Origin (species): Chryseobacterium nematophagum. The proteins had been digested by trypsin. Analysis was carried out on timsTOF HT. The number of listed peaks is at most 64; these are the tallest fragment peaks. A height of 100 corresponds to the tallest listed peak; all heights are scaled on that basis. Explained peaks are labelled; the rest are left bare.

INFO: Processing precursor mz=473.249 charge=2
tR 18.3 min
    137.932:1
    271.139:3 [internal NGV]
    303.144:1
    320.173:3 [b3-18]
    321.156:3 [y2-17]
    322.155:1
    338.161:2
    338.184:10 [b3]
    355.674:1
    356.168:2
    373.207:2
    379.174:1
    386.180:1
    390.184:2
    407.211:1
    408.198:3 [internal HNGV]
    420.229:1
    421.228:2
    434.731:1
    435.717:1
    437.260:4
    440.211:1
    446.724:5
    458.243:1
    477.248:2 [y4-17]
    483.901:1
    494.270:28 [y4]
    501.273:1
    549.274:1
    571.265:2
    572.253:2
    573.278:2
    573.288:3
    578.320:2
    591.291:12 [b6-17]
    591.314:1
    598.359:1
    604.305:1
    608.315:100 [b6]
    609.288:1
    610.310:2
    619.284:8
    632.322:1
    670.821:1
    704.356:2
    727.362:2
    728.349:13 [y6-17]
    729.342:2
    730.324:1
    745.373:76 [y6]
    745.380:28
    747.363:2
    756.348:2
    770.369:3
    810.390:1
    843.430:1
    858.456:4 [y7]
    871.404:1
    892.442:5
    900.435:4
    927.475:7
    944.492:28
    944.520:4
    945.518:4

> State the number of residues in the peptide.
Residue count: 8.

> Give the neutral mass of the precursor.
Take the m/z, subtract 1.00728, multiply what remains by 2, and you get 944.483 Da.

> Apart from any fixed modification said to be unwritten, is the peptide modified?
The answer is no.

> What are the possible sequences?
SLHNGVYR 99%

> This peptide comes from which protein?
Cytosol non-specific dipeptidase (D1631_15275, A0A3M7TI20), residues 322 to 329; number of other genes with the same peptide: 1.

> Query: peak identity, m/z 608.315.
The peak at m/z 608.315 is the ion b6, which here means the first 6 residues (SLHNGV), charge 1+.